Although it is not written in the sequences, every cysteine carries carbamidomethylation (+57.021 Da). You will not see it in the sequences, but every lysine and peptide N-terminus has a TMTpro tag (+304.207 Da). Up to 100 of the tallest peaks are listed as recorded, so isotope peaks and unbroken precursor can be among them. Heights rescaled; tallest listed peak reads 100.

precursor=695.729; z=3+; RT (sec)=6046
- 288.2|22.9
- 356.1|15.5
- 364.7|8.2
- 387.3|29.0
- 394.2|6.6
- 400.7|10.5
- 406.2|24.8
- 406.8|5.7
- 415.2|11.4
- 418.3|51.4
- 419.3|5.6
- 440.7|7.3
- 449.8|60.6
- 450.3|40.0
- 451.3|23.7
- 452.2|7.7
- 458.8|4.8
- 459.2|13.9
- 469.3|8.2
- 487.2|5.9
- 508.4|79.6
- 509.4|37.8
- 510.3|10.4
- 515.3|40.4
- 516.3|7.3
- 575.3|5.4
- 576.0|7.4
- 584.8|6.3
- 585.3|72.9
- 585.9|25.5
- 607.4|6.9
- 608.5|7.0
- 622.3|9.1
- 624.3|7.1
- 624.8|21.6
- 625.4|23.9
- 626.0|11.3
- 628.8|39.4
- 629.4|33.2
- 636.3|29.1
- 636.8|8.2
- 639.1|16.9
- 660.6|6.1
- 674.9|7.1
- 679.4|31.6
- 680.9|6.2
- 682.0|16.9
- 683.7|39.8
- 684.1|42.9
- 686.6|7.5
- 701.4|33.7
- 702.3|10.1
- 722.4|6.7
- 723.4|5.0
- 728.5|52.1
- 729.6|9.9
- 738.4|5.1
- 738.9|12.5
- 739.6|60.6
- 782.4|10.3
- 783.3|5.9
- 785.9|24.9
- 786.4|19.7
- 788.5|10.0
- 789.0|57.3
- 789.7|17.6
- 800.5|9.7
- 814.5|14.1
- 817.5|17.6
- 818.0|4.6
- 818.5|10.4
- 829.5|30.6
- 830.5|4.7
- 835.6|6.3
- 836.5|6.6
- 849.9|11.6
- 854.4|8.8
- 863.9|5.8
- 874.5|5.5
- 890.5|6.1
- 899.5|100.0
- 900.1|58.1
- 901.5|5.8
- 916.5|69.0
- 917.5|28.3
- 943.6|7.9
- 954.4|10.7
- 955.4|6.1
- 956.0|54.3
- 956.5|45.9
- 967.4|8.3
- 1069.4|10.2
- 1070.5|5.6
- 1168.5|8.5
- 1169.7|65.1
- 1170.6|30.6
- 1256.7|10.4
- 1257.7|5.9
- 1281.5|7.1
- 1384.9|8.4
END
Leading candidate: LPGGVTSPEELWQVLR
Confidence: 99%
Intensity explained: 47%
Taxon: Streptomyces formicae
Peaks accounted for:
b14++ 899.5
y9++ 585.3
b7 916.5
y9 1169.7
b15++ 956.0
b5 728.5
b1 418.3
b11-H2O++ 684.1
y4 or b2 515.3
y10++ 628.8
y5 701.4
b4 629.4
y11++ 679.4
b6 829.5
y9 iso1 1170.6
b10++ 636.3
y3 387.3
b7 iso1 917.5
y14++ or b12++ 785.9
y2 288.2
y6 814.5
b13++ 849.9
y10 1256.7
y5 iso1 702.3
b5 iso1 729.6
b11 1384.9
y7 943.6
b14-H2O++ 890.5
y10 iso1 1257.7
b1 iso1 419.3
b6 iso1 830.5

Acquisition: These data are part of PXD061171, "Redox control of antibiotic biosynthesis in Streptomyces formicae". The biological source of the sample is Streptomyces formicae. Conditions of this sample: material: whole-cell biomass; medium: SFM agar; time: 5 days growth. Proteins were subjected to digestion with trypsin. These are CID spectra acquired on Orbitrap Eclipse. Fragments were measured at unit resolution, so match them within 0.5 m/z.